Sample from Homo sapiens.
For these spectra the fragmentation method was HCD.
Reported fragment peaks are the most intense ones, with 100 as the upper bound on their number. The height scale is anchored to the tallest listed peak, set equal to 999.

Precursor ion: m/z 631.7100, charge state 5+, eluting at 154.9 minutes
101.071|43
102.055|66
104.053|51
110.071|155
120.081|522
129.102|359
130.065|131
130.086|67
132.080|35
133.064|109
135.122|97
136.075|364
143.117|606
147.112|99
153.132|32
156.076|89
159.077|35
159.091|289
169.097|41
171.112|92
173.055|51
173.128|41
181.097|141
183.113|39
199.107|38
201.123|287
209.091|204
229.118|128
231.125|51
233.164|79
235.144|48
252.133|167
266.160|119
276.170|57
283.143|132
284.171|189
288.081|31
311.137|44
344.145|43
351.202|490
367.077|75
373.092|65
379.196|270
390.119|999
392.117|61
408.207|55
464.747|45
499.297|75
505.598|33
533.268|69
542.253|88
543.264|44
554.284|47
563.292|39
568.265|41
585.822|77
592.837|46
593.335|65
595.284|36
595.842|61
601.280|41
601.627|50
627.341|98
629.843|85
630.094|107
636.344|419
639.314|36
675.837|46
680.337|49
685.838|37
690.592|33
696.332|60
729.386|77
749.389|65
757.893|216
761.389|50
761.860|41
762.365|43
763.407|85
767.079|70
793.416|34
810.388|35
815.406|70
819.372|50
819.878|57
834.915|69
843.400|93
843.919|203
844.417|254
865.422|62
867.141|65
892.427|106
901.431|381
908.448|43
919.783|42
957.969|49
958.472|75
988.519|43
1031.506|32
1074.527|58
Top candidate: EPAVYFKEQFLDGDGWTSRWIESKHK at M+1
Reliability: weak
Other possibilities: EPAVYFKEQ[Deamidated]FLDGDGWTSRWIESKHK - weak
From protein: Calreticulin (CALR, P27797); Protein's organism: Homo sapiens
Annotated peaks under the best match:
m/z 147.11: y(1)+
m/z 284.17: y(2)+
m/z 499.30: y(4)+
m/z 585.82: y(9)++
m/z 636.34: y(10)++
m/z 729.39: y(11)++
m/z 757.89: y(12)++
m/z 505.60: y(12)+++
m/z 815.41: y(13)++
m/z 843.92: y(14)++
m/z 901.43: y(15)++
m/z 957.97: y(16)++
m/z 1031.51: y(17)++
m/z 865.42: y(21)+++
m/z 919.78: y(22)+++
m/z 129.10: y(1)-H2O+
m/z 130.09: y(1)-NH3+
m/z 266.16: y(2)-H2O+
m/z 627.34: y(10)-H2O++
m/z 834.92: y(14)-H2O++
m/z 892.43: y(15)-H2O++
m/z 209.09: b(2)-H2O+
m/z 379.20: b(4)-H2O+
m/z 542.25: b(5)-H2O+
m/z 1074.53: b(9)-H2O+
m/z 102.06: a(1)+
m/z 199.11: a(2)+
m/z 288.08: int(DGD)
m/z 533.27: int(FKEQ)
m/z 101.07: immonium Q
m/z 110.07: immonium H
m/z 120.08: immonium F
m/z 136.08: immonium Y
m/z 159.09: immonium W
m/z 844.42: y(14)++ M+1
m/z 958.47: y(16)++ M+1